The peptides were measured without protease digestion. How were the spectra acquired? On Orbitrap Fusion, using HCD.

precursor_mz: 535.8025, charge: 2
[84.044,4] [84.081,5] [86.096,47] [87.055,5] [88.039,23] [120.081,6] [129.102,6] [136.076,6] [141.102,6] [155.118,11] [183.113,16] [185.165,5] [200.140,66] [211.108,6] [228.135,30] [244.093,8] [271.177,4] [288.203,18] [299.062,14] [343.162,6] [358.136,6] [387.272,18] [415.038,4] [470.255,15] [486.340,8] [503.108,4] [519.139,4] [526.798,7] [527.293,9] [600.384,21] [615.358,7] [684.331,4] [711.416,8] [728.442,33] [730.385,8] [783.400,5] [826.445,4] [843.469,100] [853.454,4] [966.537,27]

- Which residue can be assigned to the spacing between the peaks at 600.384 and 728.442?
  gap=128.058; residue=glutamine (Q); residue mass=128.059

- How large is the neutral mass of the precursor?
  1069.590 Da; that is (m/z − 1.00728) times 2.

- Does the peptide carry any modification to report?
  Nope.

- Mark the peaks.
  288.203	y2 +RL
387.272	y3 +V
486.340	y4 +V
600.384	y5 +N
728.442	y6 +Q
843.469	y7 +D
228.135	b2 +NL
343.162	b3 +D
684.331	b6 +QNV
783.400	b7 +V
470.255	b8++ +R
271.177	y2-NH3
711.416	y6-NH3
826.445	y7-NH3
211.108	b2-NH3
87.055	a1
200.140	a2
526.798	parent-H2O++
527.293	parent-NH3++
244.093	DQ internal
358.136	DQN internal
84.044	immonium Q-NH3
86.096	immonium L/I
88.039	immonium D

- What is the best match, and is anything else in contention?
  NLDQNVVRL
Confidence: 99%

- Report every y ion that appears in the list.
  y2, y3, y4, y5, y6 and y7.

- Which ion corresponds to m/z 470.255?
  What appears at m/z 470.255 is b8++, namely the first 8 residues (NLDQNVVR), charge 2+.

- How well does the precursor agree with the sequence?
  From the calculated m/z, 535.8013, an error of +2.3 ppm follows.

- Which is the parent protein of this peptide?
  Zinc finger protein 251 (ZNF251, Q9BRH9), residues 191 to 199.